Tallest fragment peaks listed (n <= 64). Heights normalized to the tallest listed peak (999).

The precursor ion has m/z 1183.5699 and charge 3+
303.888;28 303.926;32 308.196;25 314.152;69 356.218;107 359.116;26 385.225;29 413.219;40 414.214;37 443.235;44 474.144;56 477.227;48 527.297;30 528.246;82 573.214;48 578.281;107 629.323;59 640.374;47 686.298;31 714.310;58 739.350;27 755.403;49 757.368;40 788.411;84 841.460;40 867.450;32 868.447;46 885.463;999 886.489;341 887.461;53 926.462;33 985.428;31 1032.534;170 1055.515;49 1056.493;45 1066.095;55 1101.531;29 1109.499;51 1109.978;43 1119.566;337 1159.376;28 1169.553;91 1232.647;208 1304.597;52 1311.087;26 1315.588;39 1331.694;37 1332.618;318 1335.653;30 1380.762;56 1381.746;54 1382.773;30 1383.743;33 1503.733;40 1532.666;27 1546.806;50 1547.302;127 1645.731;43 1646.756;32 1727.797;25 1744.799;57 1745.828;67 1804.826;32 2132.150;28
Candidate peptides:
* YLHLLDGNENYPCLVDADGDVISFPPITNSEK, 0.99
Modifications: none
Chemical formula: C158H238N38O53S
Backbone bonds with an ion: 18 of 31
Protein match: Leucine-rich repeat-containing protein 47 (LRRC47, Q8N1G4)
Residues: 438-469
Organism: Homo sapiens
Observed mass: 3547.688 Da
Order not fixed by the main ion series: Y1-H3, G7-N8, P12-C13, L14-V15, D16-D20, P26-I27, N29-K32
Peak assignments: internal PPI = 308.196, internal PCL = 314.152, internal DADG = 359.116, internal PCLV = 413.219, b3 = 414.214, y8^2 = 443.235, y4 = 477.227, b4 = 527.297, internal PCLVD = 528.246, y5 = 578.281, b5 = 640.374, b6 = 755.403, y7 = 788.411, y8-H2O = 867.450, y8-NH3 = 868.447, y8 = 885.463, b8 = 926.462, y9 = 1032.534, b9 = 1055.515, b20^2 = 1109.499, y10 = 1119.566, b10 = 1169.553, y11 = 1232.647, b11-NH3 = 1315.588, b11 = 1332.618, b13 = 1532.666, b15-NH3 = 1727.797, y17 = 1804.826

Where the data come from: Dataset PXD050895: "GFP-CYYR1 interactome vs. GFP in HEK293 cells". The sample comes from Homo sapiens. Experimental condition: strain: HEK293; material: cell lysate; extract: GFP-Trap affinity pull-down. Digestion was done with trypsin. Acquisition: HCD on Q Exactive HF-X.